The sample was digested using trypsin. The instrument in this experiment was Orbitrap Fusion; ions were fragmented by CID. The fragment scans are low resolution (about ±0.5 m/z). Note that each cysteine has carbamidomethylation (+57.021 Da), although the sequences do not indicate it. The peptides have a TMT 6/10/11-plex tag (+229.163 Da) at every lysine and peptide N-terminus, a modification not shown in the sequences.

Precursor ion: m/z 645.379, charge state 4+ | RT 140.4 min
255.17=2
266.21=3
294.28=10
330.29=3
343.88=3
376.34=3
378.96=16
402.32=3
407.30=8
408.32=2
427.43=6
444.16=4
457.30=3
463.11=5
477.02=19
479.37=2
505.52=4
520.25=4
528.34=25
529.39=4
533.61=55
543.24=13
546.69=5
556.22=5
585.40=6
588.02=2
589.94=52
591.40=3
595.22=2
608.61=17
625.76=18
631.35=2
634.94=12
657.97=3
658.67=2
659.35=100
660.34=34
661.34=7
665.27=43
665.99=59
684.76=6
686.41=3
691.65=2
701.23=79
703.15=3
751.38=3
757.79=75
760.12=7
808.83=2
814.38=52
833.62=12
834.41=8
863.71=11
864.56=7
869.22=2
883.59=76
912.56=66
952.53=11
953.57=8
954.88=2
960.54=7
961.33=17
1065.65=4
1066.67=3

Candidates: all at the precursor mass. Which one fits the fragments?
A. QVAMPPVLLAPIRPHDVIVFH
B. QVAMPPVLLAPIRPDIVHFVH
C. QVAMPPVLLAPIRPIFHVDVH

(B)
Matched ions (b and y): 18 for A, 21 for B and 18 for C.

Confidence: near certain, 99%
Fragment ions: 255.17 = y2 | 378.96 = b5++ | 402.32 = y3 | 457.30 = b2 | 477.02 = b7++ | 528.34 = b3 | 529.39 = b3 isotope | 543.24 = y14+++ | 589.94 = b9++ | 608.61 = y16+++ or y10-NH3++ | 625.76 = b10++ | 634.94 = y17-H2O+++ | 659.35 = b4 | 660.34 = b4 isotope | 665.27 = y11++ | 701.23 = y12++ | 751.38 = y6 | 757.79 = y13++ | 814.38 = y14++ | 863.71 = y15++ | 952.53 = b7 | 953.57 = b7 isotope | 960.54 = y17++ | 1065.65 = b8 | 1066.67 = b8 isotope